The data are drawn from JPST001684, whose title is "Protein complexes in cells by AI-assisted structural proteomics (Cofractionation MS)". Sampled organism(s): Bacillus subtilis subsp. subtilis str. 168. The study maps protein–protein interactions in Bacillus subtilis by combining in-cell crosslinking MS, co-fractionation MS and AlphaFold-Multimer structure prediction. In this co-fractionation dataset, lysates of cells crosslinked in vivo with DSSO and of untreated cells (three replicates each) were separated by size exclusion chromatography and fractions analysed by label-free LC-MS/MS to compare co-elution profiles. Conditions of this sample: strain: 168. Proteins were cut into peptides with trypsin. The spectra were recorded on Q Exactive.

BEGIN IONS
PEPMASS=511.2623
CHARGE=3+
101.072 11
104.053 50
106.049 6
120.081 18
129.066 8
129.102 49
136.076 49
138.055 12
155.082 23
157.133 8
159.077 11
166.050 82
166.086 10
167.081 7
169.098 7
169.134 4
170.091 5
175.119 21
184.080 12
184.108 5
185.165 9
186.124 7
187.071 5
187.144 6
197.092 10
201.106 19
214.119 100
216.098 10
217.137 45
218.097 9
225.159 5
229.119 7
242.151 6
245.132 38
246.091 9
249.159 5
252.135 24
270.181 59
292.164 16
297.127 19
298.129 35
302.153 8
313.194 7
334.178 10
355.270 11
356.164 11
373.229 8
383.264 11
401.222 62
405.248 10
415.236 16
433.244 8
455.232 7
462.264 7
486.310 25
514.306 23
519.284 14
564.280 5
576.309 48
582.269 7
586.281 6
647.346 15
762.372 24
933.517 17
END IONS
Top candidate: NTLQEAIDAGGSTVR
Estimated confidence: 0.90
Modifications: none | Monoisotopic mass: 1530.7638 Da | Precursor error: +0.8 ppm | Explained intensity: 13% | Cleavages seen: 8 of 14 | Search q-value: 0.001 | Organism: Bacillus subtilis
Fragment annotation:
576.309: y6+
762.372: y8+
175.119: y1+
647.346: y7+
519.284: y5+
101.072: immonium Q
216.098: b2+
462.264: y4+
586.281: b5+